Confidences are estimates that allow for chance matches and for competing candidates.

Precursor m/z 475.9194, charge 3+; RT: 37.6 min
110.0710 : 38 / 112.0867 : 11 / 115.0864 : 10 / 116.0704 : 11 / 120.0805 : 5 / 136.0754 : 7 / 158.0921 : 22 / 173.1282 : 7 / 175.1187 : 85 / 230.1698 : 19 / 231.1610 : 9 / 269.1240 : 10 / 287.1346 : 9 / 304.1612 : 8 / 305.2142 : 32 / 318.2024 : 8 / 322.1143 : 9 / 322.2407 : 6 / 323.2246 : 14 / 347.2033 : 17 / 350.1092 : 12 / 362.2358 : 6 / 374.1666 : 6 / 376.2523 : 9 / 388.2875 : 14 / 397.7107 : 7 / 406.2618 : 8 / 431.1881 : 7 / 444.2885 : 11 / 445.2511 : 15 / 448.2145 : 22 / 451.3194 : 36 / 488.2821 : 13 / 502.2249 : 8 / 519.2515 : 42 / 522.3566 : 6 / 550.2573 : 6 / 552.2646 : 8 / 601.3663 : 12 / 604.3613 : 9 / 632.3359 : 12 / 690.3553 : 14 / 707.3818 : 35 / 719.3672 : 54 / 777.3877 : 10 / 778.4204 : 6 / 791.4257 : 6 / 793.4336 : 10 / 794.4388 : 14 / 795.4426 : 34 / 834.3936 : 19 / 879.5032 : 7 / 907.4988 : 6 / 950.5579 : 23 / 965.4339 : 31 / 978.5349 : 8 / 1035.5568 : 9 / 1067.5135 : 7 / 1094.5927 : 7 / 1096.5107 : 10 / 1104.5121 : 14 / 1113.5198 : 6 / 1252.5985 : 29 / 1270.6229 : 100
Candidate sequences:
* [+304.2071]-RMDSIAGSER, confident, 99%
Molecular formula: C51[13C]7H101N17[15N]2O20S
Monoisotopic mass: 1424.7367 Da
Mass error: -0.2 ppm
Share of listed intensity explained: 46%
Cleavages seen: 9 of 9
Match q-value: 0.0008
Protein's organism: Mus musculus
Order not shown by the fragments: none
Annotation:
110.0710 : 38 = ? / 112.0867 : 11 = imm R-NH3 / 115.0864 : 10 = ? / 116.0704 : 11 = ? / 120.0805 : 5 = ? / 136.0754 : 7 = ? / 158.0921 : 22 = y1-NH3 / 173.1282 : 7 = ? / 175.1187 : 85 = y1 / 230.1698 : 19 = ? / 231.1610 : 9 = b1^2 / 269.1240 : 10 = ? / 287.1346 : 9 = y2-NH3 / 304.1612 : 8 = y2 / 305.2142 : 32 = cleaved tag / 318.2024 : 8 = ? / 322.1143 : 9 = ? / 322.2407 : 6 = ? / 323.2246 : 14 = ? / 347.2033 : 17 = ? / 350.1092 : 12 = ? / 362.2358 : 6 = ? / 374.1666 : 6 = y3-NH3 / 376.2523 : 9 = ? / 388.2875 : 14 = ? / 397.7107 : 7 = b4^2 / 406.2618 : 8 = ? / 431.1881 : 7 = y4-NH3 / 444.2885 : 11 = ? / 445.2511 : 15 = b5-H2O^2 / 448.2145 : 22 = y4 / 451.3194 : 36 = ? / 488.2821 : 13 = ? / 502.2249 : 8 = y5-NH3 / 519.2515 : 42 = y5 / 522.3566 : 6 = ? / 550.2573 : 6 = ? / 552.2646 : 8 = ? / 601.3663 : 12 = ? / 604.3613 : 9 = ? / 632.3359 : 12 = y6 / 690.3553 : 14 = b3-NH3 / 707.3818 : 35 = b3 / 719.3672 : 54 = y7 / 777.3877 : 10 = b4-NH3 / 778.4204 : 6 = ? / 791.4257 : 6 = ? / 793.4336 : 10 = ? / 794.4388 : 14 = ? / 795.4426 : 34 = ? / 834.3936 : 19 = y8 / 879.5032 : 7 = a5 / 907.4988 : 6 = b5 / 950.5579 : 23 = ? / 965.4339 : 31 = y9 / 978.5349 : 8 = b6 / 1035.5568 : 9 = b7 / 1067.5135 : 7 = ? / 1094.5927 : 7 = ? / 1096.5107 : 10 = ? / 1104.5121 : 14 = ? / 1113.5198 : 6 = ? / 1252.5985 : 29 = ? / 1270.6229 : 100 = ?

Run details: The sample was prepared from Mus musculus. Recorded for this sample: material: chondrocytes; extract: total protein (unenriched); fraction: 10. Proteins were subjected to digestion with trypsin. The data come from Orbitrap Fusion Lumos.